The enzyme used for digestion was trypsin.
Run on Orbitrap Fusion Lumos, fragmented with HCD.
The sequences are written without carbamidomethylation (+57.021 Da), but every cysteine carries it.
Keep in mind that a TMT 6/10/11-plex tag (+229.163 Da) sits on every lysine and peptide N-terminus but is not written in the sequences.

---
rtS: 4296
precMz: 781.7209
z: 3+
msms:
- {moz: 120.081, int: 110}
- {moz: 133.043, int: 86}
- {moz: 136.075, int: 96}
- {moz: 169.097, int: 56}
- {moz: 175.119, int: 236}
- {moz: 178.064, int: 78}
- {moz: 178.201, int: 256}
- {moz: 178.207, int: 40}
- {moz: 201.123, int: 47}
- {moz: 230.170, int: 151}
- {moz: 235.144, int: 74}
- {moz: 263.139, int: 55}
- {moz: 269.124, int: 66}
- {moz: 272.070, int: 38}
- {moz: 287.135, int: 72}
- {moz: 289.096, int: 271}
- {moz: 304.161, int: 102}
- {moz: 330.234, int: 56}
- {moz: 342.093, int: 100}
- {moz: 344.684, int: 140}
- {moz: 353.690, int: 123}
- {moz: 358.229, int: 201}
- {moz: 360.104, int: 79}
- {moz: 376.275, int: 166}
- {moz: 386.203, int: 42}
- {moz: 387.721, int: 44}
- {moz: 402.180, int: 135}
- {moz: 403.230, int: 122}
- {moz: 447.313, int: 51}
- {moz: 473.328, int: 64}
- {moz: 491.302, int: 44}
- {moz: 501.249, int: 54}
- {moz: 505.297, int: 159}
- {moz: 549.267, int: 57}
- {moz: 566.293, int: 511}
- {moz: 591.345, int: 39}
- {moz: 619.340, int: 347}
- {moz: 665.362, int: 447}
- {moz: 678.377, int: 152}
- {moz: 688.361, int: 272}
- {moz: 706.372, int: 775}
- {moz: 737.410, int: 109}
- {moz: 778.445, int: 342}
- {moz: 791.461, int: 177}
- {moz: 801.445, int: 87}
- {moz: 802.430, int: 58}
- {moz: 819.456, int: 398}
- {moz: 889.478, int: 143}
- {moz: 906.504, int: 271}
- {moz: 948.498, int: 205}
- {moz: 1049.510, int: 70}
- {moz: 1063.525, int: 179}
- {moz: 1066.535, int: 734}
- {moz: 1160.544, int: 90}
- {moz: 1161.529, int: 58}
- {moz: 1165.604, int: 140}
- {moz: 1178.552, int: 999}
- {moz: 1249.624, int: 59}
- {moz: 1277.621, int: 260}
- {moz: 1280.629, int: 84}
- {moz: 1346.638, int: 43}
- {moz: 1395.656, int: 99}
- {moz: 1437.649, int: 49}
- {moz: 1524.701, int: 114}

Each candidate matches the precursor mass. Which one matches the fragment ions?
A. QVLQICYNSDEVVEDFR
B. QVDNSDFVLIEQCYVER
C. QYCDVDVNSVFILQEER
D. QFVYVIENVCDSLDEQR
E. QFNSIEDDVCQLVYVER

(E)

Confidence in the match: high, 99%
Fragment matches: 120.081 -> Imm-F | 133.043 -> Imm-C(cam) | 136.075 -> Imm-Y | 175.119 -> y1 | 201.123 -> internal SI | 230.170 -> cleaved tag | 235.144 -> internal VY-28 | 263.139 -> internal VY | 287.135 -> y2-17 | 289.096 -> internal CQ | 304.161 -> y2 | 330.234 -> a1 | 342.093 -> internal EDD-18 | 358.229 -> b1 | 360.104 -> internal EDD | 386.203 -> y3-17 | 402.180 -> internal CQL | 403.230 -> y3 | 501.249 -> internal VCQL | 505.297 -> b2 | 549.267 -> y4-17 | 566.293 -> y4 | 591.345 -> a3 | 619.340 -> b3 | 665.362 -> y5 | 678.377 -> a4 | 688.361 -> b4-18 | 706.372 -> b4 | 778.445 -> y6 | 791.461 -> a5 | 801.445 -> b5-18 | 802.430 -> b5-17 | 819.456 -> b5 | 889.478 -> y7-17 | 906.504 -> y7 | 948.498 -> b6 | 1049.510 -> y8-17 | 1063.525 -> b7 | 1066.535 -> y8 | 1160.544 -> b8-18 | 1161.529 -> b8-17 | 1165.604 -> y9 | 1178.552 -> b8 | 1249.624 -> a9 | 1277.621 -> b9 | 1280.629 -> y10 | 1395.656 -> y11 | 1437.649 -> b10 | 1524.701 -> y12